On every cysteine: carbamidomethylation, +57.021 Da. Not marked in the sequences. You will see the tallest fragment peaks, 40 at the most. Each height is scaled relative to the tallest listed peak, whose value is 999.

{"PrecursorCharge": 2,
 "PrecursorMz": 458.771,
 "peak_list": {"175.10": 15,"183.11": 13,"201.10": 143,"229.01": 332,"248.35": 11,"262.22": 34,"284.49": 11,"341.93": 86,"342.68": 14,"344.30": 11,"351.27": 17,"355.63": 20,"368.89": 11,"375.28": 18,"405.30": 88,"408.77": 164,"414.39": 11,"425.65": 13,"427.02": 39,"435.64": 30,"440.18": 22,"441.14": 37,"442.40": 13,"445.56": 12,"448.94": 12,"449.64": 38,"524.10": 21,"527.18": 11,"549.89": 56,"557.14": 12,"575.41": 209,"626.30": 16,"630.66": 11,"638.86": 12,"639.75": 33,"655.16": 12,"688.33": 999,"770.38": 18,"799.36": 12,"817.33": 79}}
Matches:
1. VELLSIDK: 0.99
Mods: none
Chemical formula: C41H73N9O14
Calculated mass: 915.5277 Da
Intensity explained: 71%
Observed mass: 915.527 Da
Peak assignments: 201.10 -> a2, 229.01 -> b2, 262.22 -> y2, 341.93 -> b3, 449.64 -> p-18^2+, 524.10 -> b5-18, 575.41 -> y5, 688.33 -> y6, 817.33 -> y7

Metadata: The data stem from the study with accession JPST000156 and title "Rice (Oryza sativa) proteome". The sample analysed here came from Oryza sativa. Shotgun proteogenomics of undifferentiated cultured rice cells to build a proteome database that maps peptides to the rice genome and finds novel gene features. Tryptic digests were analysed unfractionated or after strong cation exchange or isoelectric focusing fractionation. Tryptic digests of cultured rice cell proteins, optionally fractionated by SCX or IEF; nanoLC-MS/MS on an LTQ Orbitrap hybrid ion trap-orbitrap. Experimental condition: material: undifferentiated cultured cells; extract: tryptic digest; fraction: SCX fraction 2. Digestion enzyme: trypsin. The instrument in this experiment was LTQ Orbitrap. Fragment masses are of low resolution, good to about 0.5 m/z.